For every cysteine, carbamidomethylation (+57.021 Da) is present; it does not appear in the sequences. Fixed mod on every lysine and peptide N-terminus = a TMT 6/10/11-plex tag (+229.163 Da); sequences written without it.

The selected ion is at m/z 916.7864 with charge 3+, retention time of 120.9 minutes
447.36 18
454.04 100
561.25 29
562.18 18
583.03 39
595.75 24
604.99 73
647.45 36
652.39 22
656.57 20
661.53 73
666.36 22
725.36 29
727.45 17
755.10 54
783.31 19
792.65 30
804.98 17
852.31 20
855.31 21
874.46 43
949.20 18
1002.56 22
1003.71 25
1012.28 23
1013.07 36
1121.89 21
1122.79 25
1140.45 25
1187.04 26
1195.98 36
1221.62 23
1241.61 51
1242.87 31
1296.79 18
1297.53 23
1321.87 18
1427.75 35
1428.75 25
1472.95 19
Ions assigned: y5 = 666.36, y6 = 852.31, y8 = 1140.45, y9 = 1241.61, y10 = 1427.75, b4 2+ = 454.04, b6 2+ = 561.25, b7 2+ = 604.99, b8 = 1321.87, b8 2+ = 661.53, b10 2+ = 804.98, b12 2+ = 949.20, b15 2+ = 1195.98, b6 or b14 2+ = 1121.89, y10 isotope = 1428.75
Putative peptide: FKGDSQSIWTCQWCFPSR
Reliability: 99%
Modifications: only the fixed ones; Calculated monoisotopic mass: 2747.3354 Da; Precursor mass error: +0.7 ppm; Matched intensity: 46%; Bonds covered: 9 of 17; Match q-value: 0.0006; Protein match: Uncharacterized protein (PAPYR_10294, A0ABQ8UDI0); Protein positions: 12-29; Protein's organism: Paratrimastix pyriformis; Order not fixed by the main ion series: F1-D4, S5-Q6, C11-Q12, C14-F15, P16-R18

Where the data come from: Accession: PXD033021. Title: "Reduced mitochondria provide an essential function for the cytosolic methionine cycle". Species sampled: Paratrimastix pyriformis. Sample details: material: cells; tmt channels: differential centrifugation subcellular fractions (LOPIT). Enzymatic digestion was performed using trypsin. The fragmentation method was CID, and the measurements were made on Orbitrap Fusion. The fragment scans are low resolution (about ±0.5 m/z).